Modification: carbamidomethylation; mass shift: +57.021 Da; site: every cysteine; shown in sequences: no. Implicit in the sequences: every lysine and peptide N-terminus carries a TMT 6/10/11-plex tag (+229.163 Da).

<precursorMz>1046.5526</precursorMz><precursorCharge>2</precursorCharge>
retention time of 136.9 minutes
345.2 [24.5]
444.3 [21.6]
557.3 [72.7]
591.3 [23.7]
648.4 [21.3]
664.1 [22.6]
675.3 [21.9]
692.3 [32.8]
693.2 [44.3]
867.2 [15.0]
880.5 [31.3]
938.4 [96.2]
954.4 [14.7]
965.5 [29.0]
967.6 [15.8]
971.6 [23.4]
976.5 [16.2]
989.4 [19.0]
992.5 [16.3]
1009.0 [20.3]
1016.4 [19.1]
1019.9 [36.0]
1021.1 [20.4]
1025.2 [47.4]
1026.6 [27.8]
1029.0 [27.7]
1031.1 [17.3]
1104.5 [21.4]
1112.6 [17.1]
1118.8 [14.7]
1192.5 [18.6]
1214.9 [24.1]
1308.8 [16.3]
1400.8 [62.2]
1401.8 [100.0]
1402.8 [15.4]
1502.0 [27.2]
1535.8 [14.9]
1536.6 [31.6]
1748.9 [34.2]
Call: DVFTPSVSLNMDAITPR (90%)
Mods: only the fixed ones | Elemental formula: C89[13C]4H151N22[15N]O29S | Monoisotopic mass: 2091.0873 Da | Precursor error: +1.6 ppm | Bonds covered: 5 of 16 | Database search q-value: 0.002 | Species: Paratrimastix pyriformis | Neutral mass: 2091.091 Da | Residues whose order the peaks leave open: P5-D12, A13-R17
Identified fragments: 345.2 is b1, 444.3 is b2, 557.3 is y5, 591.3 is b3, 692.3 is b4, 1400.8 is y13, 1502.0 is y14, 1535.8 is b12

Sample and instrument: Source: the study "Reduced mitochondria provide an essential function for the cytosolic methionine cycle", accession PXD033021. The sample was obtained from Paratrimastix pyriformis. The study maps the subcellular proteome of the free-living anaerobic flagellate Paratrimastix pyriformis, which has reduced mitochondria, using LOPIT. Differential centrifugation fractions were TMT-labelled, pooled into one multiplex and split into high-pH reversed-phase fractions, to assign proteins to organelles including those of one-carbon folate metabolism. Experimental condition: material: cells; tmt channels: differential centrifugation subcellular fractions (LOPIT). Digestion enzyme: trypsin. Mass spectrometer: Orbitrap Fusion. Fragmentation method: CID. Expect fragment mass errors of up to 0.5 m/z.